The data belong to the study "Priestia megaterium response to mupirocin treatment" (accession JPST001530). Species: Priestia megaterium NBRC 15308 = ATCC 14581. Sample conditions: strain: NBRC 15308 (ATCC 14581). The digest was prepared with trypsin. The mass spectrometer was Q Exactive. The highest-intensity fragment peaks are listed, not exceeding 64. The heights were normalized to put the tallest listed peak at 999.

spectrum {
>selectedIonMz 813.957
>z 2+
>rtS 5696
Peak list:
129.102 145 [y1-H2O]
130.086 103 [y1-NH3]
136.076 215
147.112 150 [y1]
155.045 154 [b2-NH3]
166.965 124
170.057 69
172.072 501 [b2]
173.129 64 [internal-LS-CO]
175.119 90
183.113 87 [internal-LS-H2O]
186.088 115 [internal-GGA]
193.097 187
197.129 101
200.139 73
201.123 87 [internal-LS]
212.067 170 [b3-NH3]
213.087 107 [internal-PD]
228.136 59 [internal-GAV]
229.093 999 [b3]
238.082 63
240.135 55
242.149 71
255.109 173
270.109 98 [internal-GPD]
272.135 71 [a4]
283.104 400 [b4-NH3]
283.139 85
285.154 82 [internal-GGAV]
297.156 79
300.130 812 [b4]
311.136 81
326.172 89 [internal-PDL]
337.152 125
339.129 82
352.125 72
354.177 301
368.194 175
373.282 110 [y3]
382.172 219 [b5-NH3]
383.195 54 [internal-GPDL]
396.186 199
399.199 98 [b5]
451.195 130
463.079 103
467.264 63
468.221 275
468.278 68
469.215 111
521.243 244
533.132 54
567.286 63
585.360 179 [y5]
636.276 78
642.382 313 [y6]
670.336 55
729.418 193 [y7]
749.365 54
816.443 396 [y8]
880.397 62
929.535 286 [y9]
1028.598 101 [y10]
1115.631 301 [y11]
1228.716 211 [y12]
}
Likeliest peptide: NGGAVLSVISSGPDLLK (confidence 99%)
PTMs: none
Chemical formula: C71H123N19O24
Cleavages seen: 13 of 16
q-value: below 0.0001
Taxon: Priestia megaterium
Observed mass: 1625.899 Da
Order not shown by the fragments: N1-G2, P13-D14